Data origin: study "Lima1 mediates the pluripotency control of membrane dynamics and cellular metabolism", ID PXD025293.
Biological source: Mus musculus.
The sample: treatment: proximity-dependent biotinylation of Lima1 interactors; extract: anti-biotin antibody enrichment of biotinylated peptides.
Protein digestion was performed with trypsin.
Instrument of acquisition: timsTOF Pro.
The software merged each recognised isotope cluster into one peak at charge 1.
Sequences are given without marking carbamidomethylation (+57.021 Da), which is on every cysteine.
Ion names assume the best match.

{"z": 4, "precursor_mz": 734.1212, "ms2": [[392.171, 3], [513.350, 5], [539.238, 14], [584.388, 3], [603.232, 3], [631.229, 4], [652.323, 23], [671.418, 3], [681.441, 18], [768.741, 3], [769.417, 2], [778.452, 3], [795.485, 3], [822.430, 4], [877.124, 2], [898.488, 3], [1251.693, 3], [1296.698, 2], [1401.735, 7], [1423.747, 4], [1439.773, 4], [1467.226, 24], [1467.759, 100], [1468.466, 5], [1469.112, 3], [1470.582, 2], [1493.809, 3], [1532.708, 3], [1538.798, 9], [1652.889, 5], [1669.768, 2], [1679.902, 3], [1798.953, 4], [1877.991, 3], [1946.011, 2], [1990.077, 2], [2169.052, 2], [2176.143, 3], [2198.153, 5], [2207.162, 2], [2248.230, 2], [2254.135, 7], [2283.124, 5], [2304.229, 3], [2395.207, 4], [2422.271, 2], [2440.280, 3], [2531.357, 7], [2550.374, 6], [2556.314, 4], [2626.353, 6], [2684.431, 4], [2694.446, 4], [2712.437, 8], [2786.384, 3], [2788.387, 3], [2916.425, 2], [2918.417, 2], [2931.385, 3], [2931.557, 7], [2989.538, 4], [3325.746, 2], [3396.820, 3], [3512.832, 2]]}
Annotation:
ion	m/z
y3 +CGR	392.171
y4 +F	539.238
y5 +L	652.323
y7 +GI	822.430
y12	1401.735
y13 +H	1538.798
y15 +FI	1798.953
y16 +F	1946.011
y20	2440.280
y22 +AD	2626.353
y23 +C	2786.384
b5	631.229
b12	1532.708
b13 +H	1669.768
b18	2169.052
b20 +IL	2395.207
y20-18	2422.271
a5	603.232
precursor^2	1467.226
Peptide matches:
* FCADHPFLFFIHHVKTNGILFCGR (prob. 99%)
Formula: C138H197N37O31S2
Calculated mass: 2932.4418 Da
Error: +4.7 ppm
Intensity explained: 31%
Bonds covered: 14 of 23
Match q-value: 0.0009
Residues the ladder does not order: A3-D4, P6-L8, F10-I11, V14-N17, C22-R24